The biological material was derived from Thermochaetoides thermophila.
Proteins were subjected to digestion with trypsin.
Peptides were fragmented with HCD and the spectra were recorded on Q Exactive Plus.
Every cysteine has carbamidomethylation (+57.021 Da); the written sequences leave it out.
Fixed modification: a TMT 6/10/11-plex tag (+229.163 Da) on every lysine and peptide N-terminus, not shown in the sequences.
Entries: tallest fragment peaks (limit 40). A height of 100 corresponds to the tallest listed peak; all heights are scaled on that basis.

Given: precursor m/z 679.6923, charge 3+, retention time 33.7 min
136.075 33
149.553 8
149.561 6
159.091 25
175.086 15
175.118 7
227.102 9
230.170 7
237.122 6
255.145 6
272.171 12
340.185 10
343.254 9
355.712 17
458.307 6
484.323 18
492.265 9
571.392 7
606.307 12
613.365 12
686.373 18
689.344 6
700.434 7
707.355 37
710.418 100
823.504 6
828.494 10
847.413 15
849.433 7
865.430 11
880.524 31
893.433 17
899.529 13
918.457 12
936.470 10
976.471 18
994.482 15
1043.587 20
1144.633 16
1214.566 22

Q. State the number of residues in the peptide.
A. Length: 15 residues.

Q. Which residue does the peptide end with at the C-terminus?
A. Residue: arginine (R).

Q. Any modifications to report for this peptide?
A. No reportable modification.

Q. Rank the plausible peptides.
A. FDNTWTYGLPELVPR [very strong, 99%]

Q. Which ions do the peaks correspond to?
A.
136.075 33 Y immonium
149.553 8 ?
149.561 6 ?
159.091 25 W immonium
175.086 15 ?
175.118 7 y1
227.102 9 int(PE)
230.170 7 tag ion
237.122 6 ?
255.145 6 y2-NH3
272.171 12 y2
340.185 10 int(LPE)
343.254 9 ?
355.712 17 y6++
458.307 6 ?
484.323 18 y4
492.265 9 b2
571.392 7 ?
606.307 12 b3
613.365 12 y5
686.373 18 ?
689.344 6 b4-H2O
700.434 7 ?
707.355 37 b4
710.418 100 y6
823.504 6 y7
828.494 10 ?
847.413 15 ?
849.433 7 ?
865.430 11 ?
880.524 31 y8
893.433 17 b5
899.529 13 ?
918.457 12 ?
936.470 10 ?
976.471 18 b6-H2O
994.482 15 b6
1043.587 20 y9
1144.633 16 y10
1214.566 22 b8
Probably mixed in: IPM(ox)DYSWAQELGLIR, charge 3, m/z 679.69; its peaks: y4 458.31, y5 571.39, y6 700.43, y7 828.49, b5 865.43, y8 899.53